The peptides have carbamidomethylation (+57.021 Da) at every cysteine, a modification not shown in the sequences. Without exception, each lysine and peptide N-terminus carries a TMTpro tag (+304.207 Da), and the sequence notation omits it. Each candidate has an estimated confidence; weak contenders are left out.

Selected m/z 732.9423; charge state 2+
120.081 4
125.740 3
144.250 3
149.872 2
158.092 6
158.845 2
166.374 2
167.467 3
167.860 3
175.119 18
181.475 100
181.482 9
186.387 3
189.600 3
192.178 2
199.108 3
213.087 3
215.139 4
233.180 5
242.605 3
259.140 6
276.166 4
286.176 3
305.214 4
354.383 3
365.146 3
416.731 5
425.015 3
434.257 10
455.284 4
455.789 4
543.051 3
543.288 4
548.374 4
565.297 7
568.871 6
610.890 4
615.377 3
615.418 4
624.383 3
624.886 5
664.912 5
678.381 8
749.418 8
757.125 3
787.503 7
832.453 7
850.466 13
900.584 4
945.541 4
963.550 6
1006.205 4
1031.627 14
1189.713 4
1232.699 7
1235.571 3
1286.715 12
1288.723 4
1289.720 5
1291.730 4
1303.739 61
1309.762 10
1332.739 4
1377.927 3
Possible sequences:
1. EMLATLLITR (prob. 0.99)
Formula: C59[13C]7H118N14[15N]2O18S
Precursor mass error: -0.4 ppm
Intensity explained: 29%
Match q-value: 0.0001
Residues whose order the peaks leave open: none
Peak annotations: y1-NH3 158.092; y1 175.119; y2-NH3 259.140; y2 276.166; internal-LAT 286.176; cleaved tag 305.214; b1 434.257; b2 565.297; y5 615.418; b3 678.381; b4 749.418; y7 787.503; b5-H2O 832.453; b5 850.466; y8 900.584; b6-H2O 945.541; b6 963.550; y9 1031.627; b8 1189.713

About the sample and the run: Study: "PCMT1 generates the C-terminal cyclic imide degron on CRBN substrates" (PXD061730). Species in the dataset: Homo sapiens and Mus musculus. Experimental condition: run type: fraction series; material: hippocampus; tmt channels: wild type and Crbn knockout mice (4 each); fraction: 14. The protease here was trypsin. Spectra were acquired by HCD fragmentation; the instrument was Orbitrap Eclipse.